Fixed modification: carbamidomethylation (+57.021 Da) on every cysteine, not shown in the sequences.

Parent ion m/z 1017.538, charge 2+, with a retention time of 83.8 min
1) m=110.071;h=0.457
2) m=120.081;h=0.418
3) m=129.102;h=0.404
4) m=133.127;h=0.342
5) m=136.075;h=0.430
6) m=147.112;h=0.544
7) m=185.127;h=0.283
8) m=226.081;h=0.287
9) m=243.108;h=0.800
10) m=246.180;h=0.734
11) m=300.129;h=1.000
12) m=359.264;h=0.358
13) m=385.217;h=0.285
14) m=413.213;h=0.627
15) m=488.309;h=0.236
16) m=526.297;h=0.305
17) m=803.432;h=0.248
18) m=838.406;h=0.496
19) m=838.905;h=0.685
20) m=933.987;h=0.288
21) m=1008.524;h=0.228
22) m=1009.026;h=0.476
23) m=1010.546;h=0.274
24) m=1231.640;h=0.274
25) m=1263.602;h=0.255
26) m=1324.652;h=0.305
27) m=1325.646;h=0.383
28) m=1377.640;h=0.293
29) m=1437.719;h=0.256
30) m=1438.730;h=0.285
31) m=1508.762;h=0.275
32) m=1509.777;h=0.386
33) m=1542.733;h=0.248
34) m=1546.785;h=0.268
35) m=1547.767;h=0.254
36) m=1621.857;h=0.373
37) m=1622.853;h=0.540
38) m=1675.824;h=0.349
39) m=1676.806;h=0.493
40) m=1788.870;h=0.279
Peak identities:
y1: 147.11
y2: 246.18
y3: 359.26
y4: 488.31
y6: 803.43
y10: 1324.65
y11: 1437.72
y12: 1508.76
y13: 1621.86
b2: 243.11
b3: 300.13
b4: 413.21
b5: 526.30
b11: 1231.64
b14: 1675.82
b14(2+): 838.41
b15: 1788.87
y1-H2O: 129.10
b2-NH3: 226.08
a4: 385.22
parent-H2O(2+): 1008.52
parent-NH3(2+): 1009.03
IA internal: 185.13
Imm-Y: 136.08
b14(2+) iso1: 838.91
y10 iso1: 1325.65
y11 iso1: 1438.73
y12 iso1: 1509.78
y13 iso1: 1622.85
Likeliest peptide: NQGIIALSYRDWEEIVK
Certainty: confident, 99%
PTMs: none | Matched intensity: 77% | Bonds covered: 11 of 16 | Observed mass: 2033.061 Da

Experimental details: Sample source (organism): Homo sapiens. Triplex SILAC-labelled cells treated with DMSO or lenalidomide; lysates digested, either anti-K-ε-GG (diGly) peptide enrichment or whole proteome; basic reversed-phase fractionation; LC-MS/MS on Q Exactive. The sample: extract: whole proteome; method: triplex SILAC (light/medium/heavy), basic reversed-phase fractionation, Q Exactive; silac mix: light lenalidomide 1 uM, medium lenalidomide 10 uM, heavy DMSO; fraction: 16. Protease for the digest: trypsin. Dissociation method: HCD.